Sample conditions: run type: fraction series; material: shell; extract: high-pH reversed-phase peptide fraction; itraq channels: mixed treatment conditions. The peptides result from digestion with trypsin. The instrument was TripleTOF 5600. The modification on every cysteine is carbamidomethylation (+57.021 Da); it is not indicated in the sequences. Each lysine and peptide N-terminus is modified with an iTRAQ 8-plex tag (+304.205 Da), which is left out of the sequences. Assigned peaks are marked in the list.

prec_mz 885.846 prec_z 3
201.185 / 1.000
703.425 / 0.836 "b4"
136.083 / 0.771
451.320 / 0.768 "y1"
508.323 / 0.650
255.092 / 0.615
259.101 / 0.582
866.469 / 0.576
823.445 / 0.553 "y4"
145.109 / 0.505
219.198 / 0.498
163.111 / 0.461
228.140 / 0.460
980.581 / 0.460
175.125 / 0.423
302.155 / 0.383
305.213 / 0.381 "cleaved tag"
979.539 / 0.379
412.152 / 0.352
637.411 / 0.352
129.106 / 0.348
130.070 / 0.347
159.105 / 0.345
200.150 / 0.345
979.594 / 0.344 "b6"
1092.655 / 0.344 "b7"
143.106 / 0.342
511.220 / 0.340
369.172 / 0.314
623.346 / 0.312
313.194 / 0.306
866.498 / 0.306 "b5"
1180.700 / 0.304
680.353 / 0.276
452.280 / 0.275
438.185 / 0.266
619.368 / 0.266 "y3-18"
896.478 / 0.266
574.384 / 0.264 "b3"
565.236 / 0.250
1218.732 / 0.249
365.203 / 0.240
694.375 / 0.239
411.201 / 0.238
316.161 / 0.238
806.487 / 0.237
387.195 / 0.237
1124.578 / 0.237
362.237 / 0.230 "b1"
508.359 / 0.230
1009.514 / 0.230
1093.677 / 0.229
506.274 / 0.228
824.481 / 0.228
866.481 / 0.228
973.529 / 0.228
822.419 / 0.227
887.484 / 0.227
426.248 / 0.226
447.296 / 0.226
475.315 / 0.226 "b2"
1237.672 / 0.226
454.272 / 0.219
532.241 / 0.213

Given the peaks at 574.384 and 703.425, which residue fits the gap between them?
The interval measures 129.041 and matches glutamate (E), residue mass 129.043.

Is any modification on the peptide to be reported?
No, none.

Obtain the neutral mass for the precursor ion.
Neutral mass: 2654.516 Da; formula: (m/z − 1.00728) × 3.

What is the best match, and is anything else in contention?
GLVEYIISGPVVAMVWEGK, very high, 99%

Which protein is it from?
Nucleoside diphosphate kinase (Ahy_A09g045992, Q45W80), residues 61 to 79; it is shared, with other genes numbering 1.

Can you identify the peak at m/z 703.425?
The peak at m/z 703.425 comes from b4, that is, the first 4 residues (GLVE), charge 1+.